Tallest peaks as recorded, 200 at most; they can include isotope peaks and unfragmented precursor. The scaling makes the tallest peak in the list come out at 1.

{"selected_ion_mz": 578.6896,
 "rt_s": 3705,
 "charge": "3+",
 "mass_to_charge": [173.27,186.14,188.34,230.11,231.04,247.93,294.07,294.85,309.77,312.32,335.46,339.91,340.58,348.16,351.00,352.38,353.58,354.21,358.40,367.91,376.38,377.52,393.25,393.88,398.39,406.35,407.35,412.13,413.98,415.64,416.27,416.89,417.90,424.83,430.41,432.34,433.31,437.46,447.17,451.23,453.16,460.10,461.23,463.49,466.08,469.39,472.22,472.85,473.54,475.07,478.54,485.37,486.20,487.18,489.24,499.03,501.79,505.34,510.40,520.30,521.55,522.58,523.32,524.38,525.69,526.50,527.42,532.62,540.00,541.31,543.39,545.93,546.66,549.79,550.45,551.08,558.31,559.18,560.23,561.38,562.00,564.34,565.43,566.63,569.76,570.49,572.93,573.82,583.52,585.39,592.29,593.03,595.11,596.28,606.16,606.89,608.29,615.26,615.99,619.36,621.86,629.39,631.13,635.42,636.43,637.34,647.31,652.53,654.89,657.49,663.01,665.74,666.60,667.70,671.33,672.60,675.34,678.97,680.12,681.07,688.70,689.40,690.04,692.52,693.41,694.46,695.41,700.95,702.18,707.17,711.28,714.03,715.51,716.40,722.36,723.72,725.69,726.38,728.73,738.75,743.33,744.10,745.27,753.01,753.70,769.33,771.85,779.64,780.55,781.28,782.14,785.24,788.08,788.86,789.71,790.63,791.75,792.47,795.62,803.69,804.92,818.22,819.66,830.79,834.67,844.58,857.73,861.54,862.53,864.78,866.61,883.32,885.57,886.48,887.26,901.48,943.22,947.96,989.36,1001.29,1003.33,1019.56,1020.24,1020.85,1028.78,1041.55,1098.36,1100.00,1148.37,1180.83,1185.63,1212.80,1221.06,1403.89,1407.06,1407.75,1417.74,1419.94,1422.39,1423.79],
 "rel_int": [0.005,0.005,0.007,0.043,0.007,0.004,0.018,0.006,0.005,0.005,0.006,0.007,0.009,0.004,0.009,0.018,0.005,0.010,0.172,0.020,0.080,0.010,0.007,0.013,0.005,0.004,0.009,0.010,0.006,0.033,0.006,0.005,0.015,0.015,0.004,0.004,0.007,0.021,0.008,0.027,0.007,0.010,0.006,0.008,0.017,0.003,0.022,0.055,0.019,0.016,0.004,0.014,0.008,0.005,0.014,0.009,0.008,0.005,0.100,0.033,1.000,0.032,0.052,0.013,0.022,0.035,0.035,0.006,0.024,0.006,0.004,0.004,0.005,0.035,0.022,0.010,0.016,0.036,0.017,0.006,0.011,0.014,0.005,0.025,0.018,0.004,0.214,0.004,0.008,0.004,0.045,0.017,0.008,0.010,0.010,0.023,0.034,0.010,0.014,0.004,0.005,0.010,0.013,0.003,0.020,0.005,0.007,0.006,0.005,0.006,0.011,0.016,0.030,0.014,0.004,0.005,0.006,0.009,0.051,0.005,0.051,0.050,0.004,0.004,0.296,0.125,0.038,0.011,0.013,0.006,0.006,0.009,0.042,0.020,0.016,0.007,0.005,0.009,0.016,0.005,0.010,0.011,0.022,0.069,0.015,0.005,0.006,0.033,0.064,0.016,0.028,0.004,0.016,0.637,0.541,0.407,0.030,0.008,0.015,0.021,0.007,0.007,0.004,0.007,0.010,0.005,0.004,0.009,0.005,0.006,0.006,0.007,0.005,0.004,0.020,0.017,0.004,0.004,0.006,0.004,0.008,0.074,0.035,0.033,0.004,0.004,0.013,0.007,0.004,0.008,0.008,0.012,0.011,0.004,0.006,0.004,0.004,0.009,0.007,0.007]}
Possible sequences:
1. [+229.1629]-K[+229.1629]FVADGIFK[+229.1629] and a sodium ion in place of a proton (+21.982 Da), position not fixed by the fragments | 90%
Measured neutral mass: 1733.047 Da
Identified fragments: [(376.38, "y1"), (523.32, "y2"), (636.43, "y3"), (693.41, "y4"), (415.64, "y5(2+)"), (451.23, "y6(2+)"), (521.55, "b5(2+)"), (549.79, "b6(2+)"), (680.12, "b8(2+)"), (358.40, "y1-H2O"), (572.93, "parent-H2O(3+)"), (377.52, "y1 M+1"), (524.38, "y2 M+1"), (637.34, "y3 M+1"), (694.46, "y4 M+1")]

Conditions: Species listed for the study: Homo sapiens and Mus musculus. Recorded for this sample: material: sorted blood reticulocytes; method: TMT multiplexed, SPS-MS3 with FAIMS; fraction: BPRP fraction 09. Cleavage enzyme: trypsin. Fragmentation mode: CID. Fragment m/z values are accurate only to about 0.5.